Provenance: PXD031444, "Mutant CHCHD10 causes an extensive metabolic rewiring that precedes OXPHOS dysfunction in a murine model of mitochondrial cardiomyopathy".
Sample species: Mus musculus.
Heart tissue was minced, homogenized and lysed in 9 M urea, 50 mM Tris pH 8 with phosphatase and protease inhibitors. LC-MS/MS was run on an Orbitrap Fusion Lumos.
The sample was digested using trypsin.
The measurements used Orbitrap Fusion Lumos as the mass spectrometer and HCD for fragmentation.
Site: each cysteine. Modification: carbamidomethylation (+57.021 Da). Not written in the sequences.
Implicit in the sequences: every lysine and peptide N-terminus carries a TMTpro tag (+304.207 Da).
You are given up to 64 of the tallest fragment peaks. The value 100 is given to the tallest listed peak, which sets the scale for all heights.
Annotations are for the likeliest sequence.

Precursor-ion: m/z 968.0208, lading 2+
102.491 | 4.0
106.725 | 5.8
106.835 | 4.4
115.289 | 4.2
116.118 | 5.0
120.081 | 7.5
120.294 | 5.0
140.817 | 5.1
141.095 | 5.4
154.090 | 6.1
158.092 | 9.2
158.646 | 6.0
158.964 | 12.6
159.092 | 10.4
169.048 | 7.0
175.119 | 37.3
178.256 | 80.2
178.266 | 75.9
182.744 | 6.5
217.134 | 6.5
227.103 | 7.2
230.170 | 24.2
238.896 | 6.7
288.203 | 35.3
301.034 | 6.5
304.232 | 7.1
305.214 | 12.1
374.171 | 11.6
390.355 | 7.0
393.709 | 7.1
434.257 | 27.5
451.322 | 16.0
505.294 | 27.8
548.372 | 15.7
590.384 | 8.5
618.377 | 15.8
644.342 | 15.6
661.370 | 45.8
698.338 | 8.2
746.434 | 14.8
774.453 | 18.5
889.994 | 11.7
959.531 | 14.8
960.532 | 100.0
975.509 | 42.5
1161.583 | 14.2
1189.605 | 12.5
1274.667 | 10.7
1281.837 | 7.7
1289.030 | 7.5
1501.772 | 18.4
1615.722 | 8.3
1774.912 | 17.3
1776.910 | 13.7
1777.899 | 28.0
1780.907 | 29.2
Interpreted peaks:
- y1, 175.119
- y2, 288.203
- y5, 661.370
- y6, 774.453
- y7, 960.532
- y9, 1189.605
- y12, 1501.772
- b1, 434.257
- b2, 505.294
- b3, 618.377
- b4, 746.434
- b6, 975.509
- b7, 1161.583
- b8, 1274.667
- y1-NH3, 158.092
- y5-NH3, 644.342
- a3, 590.384
- int(PFE), 374.171
- Imm-F, 120.081
- Imm-W, 159.092
- cleaved tag, 305.214
Plausible peptides:
1. EALQNDWLPFELR (confidence 99%)
Modifications: only the fixed ones | Chemical formula: C83[13C]7H136N20[15N]2O25 | Theoretical neutral mass: 1934.0223 Da | Precursor mass error: +2.5 ppm | Share of listed intensity explained: 51% | Bonds covered: 9 of 12 | Precursor neutral mass: 1934.027 Da | Residues the ladder does not order: N5-D6, P9-E11